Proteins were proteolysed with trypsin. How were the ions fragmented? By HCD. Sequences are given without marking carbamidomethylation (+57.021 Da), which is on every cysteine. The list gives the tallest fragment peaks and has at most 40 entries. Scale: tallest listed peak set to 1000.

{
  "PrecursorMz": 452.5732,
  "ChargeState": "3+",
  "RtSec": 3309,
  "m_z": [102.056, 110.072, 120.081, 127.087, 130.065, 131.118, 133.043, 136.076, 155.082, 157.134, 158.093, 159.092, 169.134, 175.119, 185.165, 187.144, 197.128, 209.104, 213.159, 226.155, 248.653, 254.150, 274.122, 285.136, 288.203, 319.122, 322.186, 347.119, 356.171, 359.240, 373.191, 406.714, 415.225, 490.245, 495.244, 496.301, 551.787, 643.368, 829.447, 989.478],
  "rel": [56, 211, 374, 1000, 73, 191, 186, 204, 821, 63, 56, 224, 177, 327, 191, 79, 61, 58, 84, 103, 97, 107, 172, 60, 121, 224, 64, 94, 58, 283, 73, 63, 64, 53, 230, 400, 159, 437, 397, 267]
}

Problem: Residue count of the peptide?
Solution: Number of residues: 11.

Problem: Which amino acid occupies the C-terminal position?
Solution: R, arginine.

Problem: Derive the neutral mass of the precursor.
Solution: In daltons, 1354.698, from (m/z − 1.00728) × 3.

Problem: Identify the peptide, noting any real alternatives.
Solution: GPVLCWFHAIR [0.99]

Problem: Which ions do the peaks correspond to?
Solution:
  110.072 Imm-H
  120.081 Imm-F
  127.087 a2
  133.043 Imm-C(cam)
  155.082 b2
  158.093 y1-NH3
  159.092 Imm-W
  169.134 internal PV-CO
  175.119 y1
  185.165 internal VL-CO
  197.128 internal PV
  209.104 internal HA
  213.159 internal VL
  226.155 a3
  248.653 y4(2+)
  254.150 b3
  274.122 internal LC
  285.136 internal FH
  288.203 y2
  319.122 internal CW-CO
  322.186 y5(2+)
  347.119 internal CW
  356.171 internal FHA
  359.240 y3
  373.191 internal VLC
  406.714 y6-NH3(2+)
  415.225 y6(2+)
  495.244 y7(2+)
  496.301 y4
  551.787 y8(2+)
  643.368 y5
  829.447 y6
  989.478 y7

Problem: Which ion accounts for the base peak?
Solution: Peak m/z 127.087 -> a2: the first 2 residues (GP), charge 1+, minus CO.

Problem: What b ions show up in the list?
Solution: b2 and b3.